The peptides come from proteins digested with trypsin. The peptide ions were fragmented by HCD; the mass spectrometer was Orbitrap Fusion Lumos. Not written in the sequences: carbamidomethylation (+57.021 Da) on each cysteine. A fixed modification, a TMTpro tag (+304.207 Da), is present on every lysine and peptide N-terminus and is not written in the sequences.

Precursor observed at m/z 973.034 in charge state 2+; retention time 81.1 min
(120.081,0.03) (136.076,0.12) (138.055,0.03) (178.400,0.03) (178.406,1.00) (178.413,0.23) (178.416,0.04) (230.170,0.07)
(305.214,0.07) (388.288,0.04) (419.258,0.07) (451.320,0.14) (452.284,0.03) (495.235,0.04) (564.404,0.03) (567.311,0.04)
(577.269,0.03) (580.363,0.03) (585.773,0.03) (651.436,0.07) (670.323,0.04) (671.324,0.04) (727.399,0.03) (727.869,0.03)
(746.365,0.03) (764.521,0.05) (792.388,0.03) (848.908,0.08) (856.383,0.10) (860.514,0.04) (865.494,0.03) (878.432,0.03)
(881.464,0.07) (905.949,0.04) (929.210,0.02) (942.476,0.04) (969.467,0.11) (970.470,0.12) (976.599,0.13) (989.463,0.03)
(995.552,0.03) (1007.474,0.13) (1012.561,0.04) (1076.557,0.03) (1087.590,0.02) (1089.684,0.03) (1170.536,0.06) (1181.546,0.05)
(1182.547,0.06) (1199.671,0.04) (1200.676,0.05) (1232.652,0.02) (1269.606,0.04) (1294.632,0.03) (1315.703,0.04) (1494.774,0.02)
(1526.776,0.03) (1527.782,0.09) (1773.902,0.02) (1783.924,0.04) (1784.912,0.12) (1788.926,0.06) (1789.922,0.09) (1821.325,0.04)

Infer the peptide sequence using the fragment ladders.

Charge 2+ and m/z 973.034 put the neutral mass of the precursor at 1944.053 Da.

y series, C-terminal residue first, counted from water plus a proton (19.018):
y1 451.320: +432.302 = K(+304.21)
y2 564.404: +113.084 = L/I
y3 651.436: +87.032 = S
y4 764.521: +113.085 = L/I
y6 976.599: +212.078 = possibly D + P
y7 1089.684: +113.085 = L/I
Step from the final y ion to the whole peptide (MH+): 855.38 = residues left unassigned

b series, N-terminal end first, starting from the mass of a proton (1.007):
b1 452.284: +451.277 = F with the terminal +304.21
b2 567.311: +115.027 = D
b4 856.383: +289.072 = possibly C(+57.02) + E
b5 969.467: +113.084 = L/I
b7 1181.546: +212.079 = possibly D + P
b8 1294.632: +113.086 = L/I
MH+ minus water minus the last b ion: 632.42 = residues left unassigned

What the steps support is FD<gap 289.072>L<gap 212.079>LSLK; they leave the rest open. Read L as L or I.

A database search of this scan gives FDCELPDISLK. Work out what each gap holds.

C(cam)E accounts for the 289.072 gap (calc. 289.073).
PD accounts for the 212.079 gap (calc. 212.080).
Calculated mass 1944.052 Da; observed 1944.053 Da.

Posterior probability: 99%
Fragment assignments:
* 451.32 = y1
* 976.60 = y6
* 970.47 = b5+i
* 969.47 = b5
* 856.38 = b4
* 651.44 = y3
* 305.21 = intact tag
* 1182.55 = b7+i
* 764.52 = y4
* 1181.55 = b7
* 567.31 = b2
* 1294.63 = b8
* 452.28 = b1
* 564.40 = y2
* 1089.68 = y7
* 120.08 = immonium F